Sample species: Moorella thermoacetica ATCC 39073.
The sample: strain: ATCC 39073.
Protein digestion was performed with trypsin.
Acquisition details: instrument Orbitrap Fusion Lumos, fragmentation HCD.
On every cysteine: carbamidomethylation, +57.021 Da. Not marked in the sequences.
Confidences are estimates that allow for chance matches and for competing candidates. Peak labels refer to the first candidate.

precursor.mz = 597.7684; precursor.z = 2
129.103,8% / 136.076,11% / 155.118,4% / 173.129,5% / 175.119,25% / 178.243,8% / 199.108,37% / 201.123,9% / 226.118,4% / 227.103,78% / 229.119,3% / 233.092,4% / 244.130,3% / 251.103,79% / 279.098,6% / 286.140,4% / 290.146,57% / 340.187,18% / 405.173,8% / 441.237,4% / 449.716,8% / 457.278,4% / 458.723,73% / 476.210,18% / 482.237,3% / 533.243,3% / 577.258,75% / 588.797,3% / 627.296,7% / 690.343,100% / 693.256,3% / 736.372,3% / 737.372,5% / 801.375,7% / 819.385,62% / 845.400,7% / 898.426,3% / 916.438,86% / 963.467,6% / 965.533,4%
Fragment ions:
  175.119 y1 +R
  290.146 y2 +D
  405.173 y3 +D
  476.210 y4 +A
  577.258 y5 +T
  690.343 y6 +I
  819.385 y7 +E
  916.438 y8 +P
  458.723 y8++
  279.098 b2 +DY
  801.375 y7-H2O
  898.426 y8-H2O
  449.716 y8-H2O++
  251.103 a2
  199.108 internal PE-CO
  227.103 internal PE
  340.187 internal PEI
  441.237 internal PEIT
  627.296 internal PEITAD
  136.076 Y immonium
Top candidate: DYPEITADDR 99%
Modifications: none | Chemical formula: C50H75N13O21 | Theoretical neutral mass: 1193.5200 Da | Precursor error: +1.8 ppm | Share of listed intensity explained: 89% | Bonds covered: 8 of 9 | Order not shown by the fragments: D1-Y2